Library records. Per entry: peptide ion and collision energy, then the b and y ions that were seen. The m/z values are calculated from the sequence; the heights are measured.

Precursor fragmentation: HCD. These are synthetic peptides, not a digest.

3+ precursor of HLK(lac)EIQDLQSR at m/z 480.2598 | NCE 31
175.119/999 [y1]
251.150/193 [b2]
262.151/261 [y2]
290.658/175 [b4++]
373.693/4 [y6++]
390.210/338 [y3]
430.235/172 [y7++]
451.266/190 [b3]
468.743/34 [b7++]
503.294/348 [y4]
580.309/873 [b4]
618.321/858 [y5]
651.357/526 [y10++]
693.393/243 [b5]
746.379/271 [y6]
821.452/157 [b6]
859.463/51 [y7]
936.479/133 [b7]
1049.563/4 [b8]

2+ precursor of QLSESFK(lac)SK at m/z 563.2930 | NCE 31
147.113/258 [y1]
234.145/419 [y2]
242.150/264 [b2]
329.182/45 [b3]
334.684/14 [y5++]
434.261/347 [y3]
442.722/23 [y7++]
499.264/23 [y8++]
581.329/292 [y4]
668.361/667 [y5]
797.404/299 [y6]
884.436/999 [y7]
892.441/11 [b7]
979.473/18 [b8]
997.520/74 [y8]

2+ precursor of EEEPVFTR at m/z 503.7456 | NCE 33
175.119/105 [y1]
259.092/141 [b2]
261.655/11 [y4++]
276.167/182 [y2]
310.182/312 [y5++]
388.135/10 [b3]
423.235/568 [y3]
522.303/217 [y4]
619.356/999 [y5]
748.399/211 [y6]
877.441/23 [y7]

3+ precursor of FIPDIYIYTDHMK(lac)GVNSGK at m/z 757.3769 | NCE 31
147.113/685 [y1]
204.134/333 [y2]
261.160/680 [b2]
291.166/330 [y3]
381.211/42 [y7++]
405.209/981 [y4]
446.731/67 [y8++]
515.261/340 [y9++]
561.299/874 [y6]
572.774/58 [y10++]
623.298/413 [y11++]
704.830/913 [y12++]
749.387/10 [b6]
761.372/831 [y13++]
842.904/999 [y14++]
855.416/134 [b13++]
862.471/75 [b7]
883.927/109 [b14++]
892.456/360 [y8]
899.446/425 [y15++]
933.461/20 [b15++]
956.959/79 [y16++]
990.482/69 [b16++]
1005.485/641 [y17++]
1029.515/305 [y9]
1062.509/222 [b18++]
1126.582/28 [b9]
1144.542/348 [y10]
1241.609/44 [b10]
1245.589/558 [y11]
1408.653/415 [y12]
1509.708/131 [b12]
1521.737/135 [y13]
1797.884/81 [y15]

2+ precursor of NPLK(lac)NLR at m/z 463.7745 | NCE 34
175.119/206 [y1]
212.103/46 [b2]
288.203/110 [y2]
301.685/17 [y4++]
325.187/44 [b3]
358.227/31 [y5++]
402.246/357 [y3]
406.753/301 [y6++]
525.303/10 [b4]
602.362/999 [y4]
715.446/451 [y5]
812.499/95 [y6]

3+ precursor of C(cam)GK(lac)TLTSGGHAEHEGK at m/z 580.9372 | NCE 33
147.113/139 [y1]
204.134/409 [y2]
333.177/189 [y3]
404.191/106 [y7++]
432.702/53 [y8++]
461.212/147 [y9++]
470.236/165 [y4]
504.728/370 [y10++]
555.252/999 [y11++]
599.278/152 [y5]
611.794/519 [y12++]
662.318/939 [y13++]
670.315/276 [y6]
762.376/56 [y14++]
790.887/106 [y15++]
807.374/93 [y7]
820.387/61 [b7]
864.396/92 [y8]
921.417/254 [y9]
1008.449/434 [y10]
1109.497/495 [y11]
1222.581/64 [y12]